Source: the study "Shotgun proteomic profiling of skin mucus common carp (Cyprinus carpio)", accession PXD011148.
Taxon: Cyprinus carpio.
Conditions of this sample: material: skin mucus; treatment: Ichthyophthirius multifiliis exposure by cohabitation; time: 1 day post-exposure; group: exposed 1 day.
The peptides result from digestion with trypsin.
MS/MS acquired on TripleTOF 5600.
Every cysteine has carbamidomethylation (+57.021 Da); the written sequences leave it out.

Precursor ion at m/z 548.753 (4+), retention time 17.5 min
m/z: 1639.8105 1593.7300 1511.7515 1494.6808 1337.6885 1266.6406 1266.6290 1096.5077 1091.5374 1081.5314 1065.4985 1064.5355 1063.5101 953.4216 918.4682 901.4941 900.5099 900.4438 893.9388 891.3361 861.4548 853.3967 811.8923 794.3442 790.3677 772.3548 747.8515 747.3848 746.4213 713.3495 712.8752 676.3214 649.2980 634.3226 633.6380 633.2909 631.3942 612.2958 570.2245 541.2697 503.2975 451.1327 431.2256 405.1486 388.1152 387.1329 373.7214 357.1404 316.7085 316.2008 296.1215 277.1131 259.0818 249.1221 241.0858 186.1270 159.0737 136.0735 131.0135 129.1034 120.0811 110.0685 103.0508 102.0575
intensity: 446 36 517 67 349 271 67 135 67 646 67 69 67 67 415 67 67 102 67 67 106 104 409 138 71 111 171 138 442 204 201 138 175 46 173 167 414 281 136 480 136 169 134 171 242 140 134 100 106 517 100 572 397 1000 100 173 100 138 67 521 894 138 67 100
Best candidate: FEEM[Oxidation]QSSAGKYGDDLRNTK, probability 0.99
PTMs: oxidation on M4; Calculated monoisotopic mass: 2190.9852 Da; Share of listed intensity explained: 66%; Backbone bonds with an ion: 11 of 18; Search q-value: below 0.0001; Residues the ladder does not order: F1-E2, G9-K10, L15-K19
Marked peaks: [(249.1221, "a2"), (120.0811, "imm(F)"), (1081.5314, "y9"), (277.1131, "b2"), (129.1034, "y1-H2O"), (316.2008, "y5²⁺"), (1511.7515, "y14"), (541.2697, "y9²⁺"), (1639.8105, "y15"), (746.4213, "y6"), (918.4682, "y8"), (631.3942, "y5"), (811.8923, "y15-NH3²⁺"), (1337.6885, "y12"), (1266.6406, "y11"), (405.1486, "internal EM[Oxidation]Q"), (747.8515, "y14-NH3²⁺"), (387.1329, "internal EM[Oxidation]Q-H2O"), (136.0735, "imm(Y)"), (747.3848, "y14-H2O²⁺"), (1096.5077, "p²⁺"), (431.2256, "y7²⁺"), (861.4548, "y7"), (900.4438, "y8-H2O"), (893.9388, "y16²⁺"), (1063.5101, "y9-H2O")]